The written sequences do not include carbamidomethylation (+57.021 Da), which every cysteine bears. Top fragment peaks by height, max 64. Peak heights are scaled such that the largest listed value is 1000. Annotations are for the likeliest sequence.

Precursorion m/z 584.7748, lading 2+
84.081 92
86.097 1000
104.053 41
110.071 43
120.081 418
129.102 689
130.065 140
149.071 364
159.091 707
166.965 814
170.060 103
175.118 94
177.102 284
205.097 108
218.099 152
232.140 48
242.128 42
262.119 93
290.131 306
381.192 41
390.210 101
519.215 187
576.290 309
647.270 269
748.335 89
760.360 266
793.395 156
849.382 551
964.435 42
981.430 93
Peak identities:
175.118	y(1)
232.140	y(2)
519.215	y(5)
647.270	y(6)
760.360	y(7)
964.435	y(9)
205.097	b(2)
262.119	b(3)
177.102	a(2)
86.097	Imm-L/I
120.081	Imm-F
Peptide candidates: {"GFGFIQGDDGR": "very high, 99%"}
Mods: none
Molecular formula: C51H73N15O17
Theoretical neutral mass: 1167.5309 Da
Matched intensity: 37%
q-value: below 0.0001
Organism: Pseudomonas putida
Probably co-isolated: WMTGDWGGTR, 2+, precursor 583.76. Ions: y(4) 390.210, y(5) 576.290, y(7) 748.335, y(8) 849.382

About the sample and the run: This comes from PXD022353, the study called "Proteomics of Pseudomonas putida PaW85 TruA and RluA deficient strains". Origin (species): Pseudomonas putida KT2440. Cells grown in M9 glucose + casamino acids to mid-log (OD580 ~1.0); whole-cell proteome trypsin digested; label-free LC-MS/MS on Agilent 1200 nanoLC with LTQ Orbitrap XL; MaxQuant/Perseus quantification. Experimental condition: strain: PaW85 (KT2440 isogenic); material: whole cells; genotype: truA deletion; medium: M9 glucose + casamino acids; time: mid-log phase. The protein sample was treated with trypsin for digestion. Acquired on LTQ Orbitrap XL.